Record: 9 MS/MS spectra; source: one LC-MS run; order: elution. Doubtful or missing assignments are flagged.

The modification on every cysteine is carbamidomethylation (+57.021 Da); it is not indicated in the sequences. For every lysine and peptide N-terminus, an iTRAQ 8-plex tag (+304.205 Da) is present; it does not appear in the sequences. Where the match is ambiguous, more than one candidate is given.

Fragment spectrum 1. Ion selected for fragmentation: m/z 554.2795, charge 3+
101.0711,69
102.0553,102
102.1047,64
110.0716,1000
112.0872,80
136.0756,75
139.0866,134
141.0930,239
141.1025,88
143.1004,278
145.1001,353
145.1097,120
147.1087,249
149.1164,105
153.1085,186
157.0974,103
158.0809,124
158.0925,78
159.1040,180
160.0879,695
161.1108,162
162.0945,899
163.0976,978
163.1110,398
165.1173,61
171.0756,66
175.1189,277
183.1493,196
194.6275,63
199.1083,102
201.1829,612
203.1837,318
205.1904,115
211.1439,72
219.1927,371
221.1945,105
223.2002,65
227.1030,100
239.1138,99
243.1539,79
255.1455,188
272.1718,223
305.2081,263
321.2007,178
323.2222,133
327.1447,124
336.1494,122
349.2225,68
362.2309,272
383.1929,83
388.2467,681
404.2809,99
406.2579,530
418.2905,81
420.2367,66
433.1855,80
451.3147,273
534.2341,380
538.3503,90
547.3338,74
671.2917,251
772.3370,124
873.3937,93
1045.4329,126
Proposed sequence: unidentified
Observed mass: 1659.817 Da

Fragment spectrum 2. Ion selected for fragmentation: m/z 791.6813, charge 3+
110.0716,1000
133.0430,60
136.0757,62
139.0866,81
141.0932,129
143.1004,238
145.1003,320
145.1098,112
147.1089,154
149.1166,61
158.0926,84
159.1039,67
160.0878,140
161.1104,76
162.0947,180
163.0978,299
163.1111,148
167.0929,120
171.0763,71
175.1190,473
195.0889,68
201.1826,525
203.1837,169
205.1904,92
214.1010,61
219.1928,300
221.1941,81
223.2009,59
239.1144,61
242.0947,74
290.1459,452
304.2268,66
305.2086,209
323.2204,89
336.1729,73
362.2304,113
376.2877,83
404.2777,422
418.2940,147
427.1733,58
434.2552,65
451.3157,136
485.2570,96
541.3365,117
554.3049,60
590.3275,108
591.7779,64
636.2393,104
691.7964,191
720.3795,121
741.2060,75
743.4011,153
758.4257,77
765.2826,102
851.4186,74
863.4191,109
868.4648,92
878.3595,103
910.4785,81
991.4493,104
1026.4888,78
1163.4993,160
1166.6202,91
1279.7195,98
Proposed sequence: VHTE(-18.01)CCHGDLLECADDR
Posterior probability: 65%
Not ruled out: VHT(-18.01)ECCHGDLLECADDR, 25%
Observed mass: 2372.022 Da
Peak identities for the first candidate: 175.1190 = y1; 290.1459 = y2; 636.2393 = y5; 765.2826 = y6; 878.3595 = y7; 991.4493 = y8; 1163.4993 = y10; 404.2777 = b1; 541.3365 = b2; 691.7964 = b9 2+; 158.0926 = y1-NH3; 376.2877 = a1; 110.0716 = immonium H; 133.0430 = immonium C(cam)

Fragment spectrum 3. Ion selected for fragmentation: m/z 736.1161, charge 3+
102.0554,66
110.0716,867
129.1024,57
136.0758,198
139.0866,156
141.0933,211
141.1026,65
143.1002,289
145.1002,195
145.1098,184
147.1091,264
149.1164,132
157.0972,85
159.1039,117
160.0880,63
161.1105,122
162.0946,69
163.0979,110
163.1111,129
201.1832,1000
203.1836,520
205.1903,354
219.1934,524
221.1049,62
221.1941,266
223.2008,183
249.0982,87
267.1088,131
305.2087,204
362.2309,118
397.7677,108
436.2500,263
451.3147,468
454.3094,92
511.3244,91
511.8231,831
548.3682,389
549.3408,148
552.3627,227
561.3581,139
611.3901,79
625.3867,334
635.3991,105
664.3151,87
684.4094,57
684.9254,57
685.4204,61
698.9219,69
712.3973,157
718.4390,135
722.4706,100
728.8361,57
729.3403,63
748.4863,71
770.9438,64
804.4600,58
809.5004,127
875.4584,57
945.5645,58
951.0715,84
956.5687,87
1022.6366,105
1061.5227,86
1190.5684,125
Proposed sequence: GKLDVQFSGLTK as its M+1 isotope
Posterior probability: 99%
Not ruled out: nothing close
Modified residues: only the fixed ones
Cleavages seen: 11 of 11
Observed mass: 2205.326 Da (M+1 peak)
Order not shown by the fragments: none
Peak identities: 451.3147 = y1; 552.3627 = y2; 722.4706 = y4; 809.5004 = y5; 956.5687 = y6; 362.2309 = b1; 397.7677 = b2 2+; 454.3094 = b3 2+; 1022.6366 = b4; 511.8231 = b4 2+; 561.3581 = b5 2+; 625.3867 = b6 2+; 698.9219 = b7 2+; 770.9438 = b9 2+; 305.2087 = whole tag

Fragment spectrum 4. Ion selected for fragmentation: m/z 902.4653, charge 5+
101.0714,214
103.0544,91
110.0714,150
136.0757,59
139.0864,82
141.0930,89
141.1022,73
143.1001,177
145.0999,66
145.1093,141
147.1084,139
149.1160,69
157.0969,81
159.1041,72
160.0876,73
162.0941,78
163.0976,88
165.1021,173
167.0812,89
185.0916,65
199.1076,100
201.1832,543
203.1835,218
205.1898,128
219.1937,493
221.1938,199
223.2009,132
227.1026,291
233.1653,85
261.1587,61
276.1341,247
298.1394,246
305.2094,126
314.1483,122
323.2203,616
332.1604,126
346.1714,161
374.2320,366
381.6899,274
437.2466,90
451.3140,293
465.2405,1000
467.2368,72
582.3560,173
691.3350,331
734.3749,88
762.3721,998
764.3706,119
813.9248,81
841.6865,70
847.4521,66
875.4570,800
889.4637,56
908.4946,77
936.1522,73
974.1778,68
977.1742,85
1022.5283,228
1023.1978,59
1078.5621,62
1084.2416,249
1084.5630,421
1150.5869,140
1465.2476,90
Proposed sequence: CPEAIFQPSFLGIESSGIHETTFNSIMKCDVDIR as its M+1 isotope
Posterior probability: 55%
Not ruled out: nothing close
Observed mass: 4507.290 Da (M+1 peak)
Peak identities: 465.2405 = b1; 691.3350 = b3; 762.3721 = b4; 875.4570 = b5; 1022.5283 = b6; 1150.5869 = b7; 437.2466 = a1; 734.3749 = a4; 298.1394 = internal-PEA; 314.1483 = internal-PSF-H2O; 332.1604 = internal-PSF; 101.0714 = immonium Q; 110.0714 = immonium H; 305.2094 = whole tag

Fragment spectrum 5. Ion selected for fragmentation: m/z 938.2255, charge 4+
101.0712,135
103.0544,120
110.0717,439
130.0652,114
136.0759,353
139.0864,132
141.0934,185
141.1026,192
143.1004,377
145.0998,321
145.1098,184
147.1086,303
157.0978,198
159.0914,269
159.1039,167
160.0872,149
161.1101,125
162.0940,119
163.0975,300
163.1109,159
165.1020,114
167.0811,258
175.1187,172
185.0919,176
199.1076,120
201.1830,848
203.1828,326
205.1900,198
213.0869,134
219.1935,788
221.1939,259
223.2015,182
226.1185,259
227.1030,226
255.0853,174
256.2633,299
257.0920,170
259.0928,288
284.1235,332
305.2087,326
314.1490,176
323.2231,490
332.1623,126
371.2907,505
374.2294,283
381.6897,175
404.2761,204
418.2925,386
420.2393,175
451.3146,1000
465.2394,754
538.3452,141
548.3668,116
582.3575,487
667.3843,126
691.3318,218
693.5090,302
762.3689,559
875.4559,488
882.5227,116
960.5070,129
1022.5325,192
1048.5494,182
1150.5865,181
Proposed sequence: CPEAIFQPSFLGIESSGIHETTFN(+0.98)SIMK
Posterior probability: 60%
Not ruled out: CPEAIFQPSFLGIESSGIHETTFNSIMK as its M+1 isotope, 25%
Observed mass: 3748.873 Da
Peak identities for the first candidate: 451.3146 = y1; 582.3575 = y2; 465.2394 = b1; 691.3318 = b3; 762.3689 = b4; 875.4559 = b5; 1022.5325 = b6; 1150.5865 = b7; 314.1490 = internal-SIM-H2O; 332.1623 = internal-SIM; 101.0712 = immonium Q; 110.0717 = immonium H; 305.2087 = whole tag

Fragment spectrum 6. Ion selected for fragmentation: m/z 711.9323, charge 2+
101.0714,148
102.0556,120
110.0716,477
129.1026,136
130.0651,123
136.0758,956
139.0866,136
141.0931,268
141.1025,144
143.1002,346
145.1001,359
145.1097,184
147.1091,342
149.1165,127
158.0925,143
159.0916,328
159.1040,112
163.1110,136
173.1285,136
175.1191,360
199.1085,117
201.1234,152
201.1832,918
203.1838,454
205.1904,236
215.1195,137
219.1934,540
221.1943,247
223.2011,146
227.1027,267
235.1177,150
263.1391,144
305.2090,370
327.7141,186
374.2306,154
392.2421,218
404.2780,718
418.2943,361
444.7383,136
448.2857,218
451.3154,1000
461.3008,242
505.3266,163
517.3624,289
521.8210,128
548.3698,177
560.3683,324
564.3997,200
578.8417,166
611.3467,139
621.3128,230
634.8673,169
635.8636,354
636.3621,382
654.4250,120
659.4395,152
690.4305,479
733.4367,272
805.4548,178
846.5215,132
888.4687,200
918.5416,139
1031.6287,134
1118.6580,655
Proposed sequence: SLLDLVVFGR
Posterior probability: 90%
Not ruled out: nothing close
Modified residues: only the fixed ones
Cleavages seen: 6 of 9
Observed mass: 1421.850 Da
Cleavage: one end was not made by the enzyme
Order not shown by the fragments: V6-G9
Peak identities: 175.1191 = y1; 690.4305 = y6; 805.4548 = y7; 918.5416 = y8; 1031.6287 = y9; 392.2421 = b1; 505.3266 = b2; 733.4367 = b4; 846.5215 = b5; 158.0925 = y1-NH3

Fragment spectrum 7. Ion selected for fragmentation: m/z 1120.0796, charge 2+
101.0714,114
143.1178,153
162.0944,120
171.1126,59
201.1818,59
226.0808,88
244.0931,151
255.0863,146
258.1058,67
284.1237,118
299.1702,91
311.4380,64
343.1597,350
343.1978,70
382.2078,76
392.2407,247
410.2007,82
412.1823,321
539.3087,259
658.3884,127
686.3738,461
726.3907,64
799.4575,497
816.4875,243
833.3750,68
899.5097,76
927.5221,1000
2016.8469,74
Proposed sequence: SFFLQPGEQLEQGIQDV
Posterior probability: 90%
Not ruled out: nothing close
Modified residues: only the fixed ones
Cleavages seen: 5 of 16
Observed mass: 2238.145 Da
Cleavage: one end was not made by the enzyme
Order not shown by the fragments: P6-V17
Peak identities: 392.2407 = b1; 539.3087 = b2; 686.3738 = b3; 799.4575 = b4; 927.5221 = b5; 343.1597 = y3-H2O; 143.1178 = internal-GI-CO; 171.1126 = internal-GI; 258.1058 = internal-EQ; 284.1237 = internal-PGE; 299.1702 = internal-QGI; 101.0714 = immonium Q

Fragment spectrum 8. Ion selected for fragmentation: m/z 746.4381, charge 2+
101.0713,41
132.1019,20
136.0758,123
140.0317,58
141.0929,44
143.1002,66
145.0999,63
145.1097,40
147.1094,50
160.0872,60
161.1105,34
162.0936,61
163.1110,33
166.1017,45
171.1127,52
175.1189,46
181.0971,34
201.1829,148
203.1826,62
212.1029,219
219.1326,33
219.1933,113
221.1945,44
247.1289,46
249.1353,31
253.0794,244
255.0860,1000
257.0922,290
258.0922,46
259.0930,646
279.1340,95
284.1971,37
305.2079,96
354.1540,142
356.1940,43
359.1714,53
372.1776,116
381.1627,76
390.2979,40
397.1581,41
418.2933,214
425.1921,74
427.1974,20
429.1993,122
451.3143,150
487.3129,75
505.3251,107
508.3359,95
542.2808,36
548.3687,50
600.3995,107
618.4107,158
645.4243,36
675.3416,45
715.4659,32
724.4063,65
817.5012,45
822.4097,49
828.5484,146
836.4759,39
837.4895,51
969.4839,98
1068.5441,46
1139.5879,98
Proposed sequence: ISLPLPNFSSL
Posterior probability: 85%
Not ruled out: nothing close
Modified residues: only the fixed ones
Cleavages seen: 7 of 10
Observed mass: 1490.862 Da
Cleavage: one end was not made by the enzyme
Order not shown by the fragments: P6-S9
Peak identities: 132.1019 = y1; 219.1326 = y2; 418.2933 = b1; 505.3251 = b2; 618.4107 = b3; 715.4659 = b4; 828.5484 = b5; 487.3129 = b2-H2O; 600.3995 = b3-H2O; 390.2979 = a1

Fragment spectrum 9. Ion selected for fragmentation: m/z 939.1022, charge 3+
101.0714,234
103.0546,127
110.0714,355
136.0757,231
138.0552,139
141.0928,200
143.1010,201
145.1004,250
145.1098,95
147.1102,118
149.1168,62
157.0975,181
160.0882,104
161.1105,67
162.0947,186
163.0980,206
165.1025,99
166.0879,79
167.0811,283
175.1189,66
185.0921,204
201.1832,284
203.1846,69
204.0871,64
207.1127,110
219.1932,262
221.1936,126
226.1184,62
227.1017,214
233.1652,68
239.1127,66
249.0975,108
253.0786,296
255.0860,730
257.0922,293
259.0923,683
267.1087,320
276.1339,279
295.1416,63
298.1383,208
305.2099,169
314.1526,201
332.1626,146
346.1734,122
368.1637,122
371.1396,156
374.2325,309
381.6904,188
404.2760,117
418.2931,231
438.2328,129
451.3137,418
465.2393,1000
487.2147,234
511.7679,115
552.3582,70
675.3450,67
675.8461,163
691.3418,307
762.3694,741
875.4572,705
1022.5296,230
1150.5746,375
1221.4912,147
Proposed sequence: CPEALFQPSFLGMESCGIHETT
Posterior probability: 90%
Not ruled out: nothing close
Modified residues: only the fixed ones
Cleavages seen: 8 of 21
Observed mass: 2814.285 Da
Cleavage: one end was not made by the enzyme
Order not shown by the fragments: P2-E3, P8-L11, G12-I18, H19-T22
Peak identities: 487.2147 = y4; 1221.4912 = y11; 465.2393 = b1; 691.3418 = b3; 762.3694 = b4; 875.4572 = b5; 1022.5296 = b6; 1150.5746 = b7; 298.1383 = internal-PEA; 332.1626 = internal-PSF; 101.0714 = immonium Q; 110.0714 = immonium H; 305.2099 = whole tag

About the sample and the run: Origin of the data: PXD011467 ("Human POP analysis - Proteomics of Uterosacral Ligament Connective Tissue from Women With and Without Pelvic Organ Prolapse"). The biological source of the sample is Homo sapiens. Sample conditions: material: uterosacral ligament connective tissue. Digestion enzyme: trypsin. MS instrument: Q Exactive.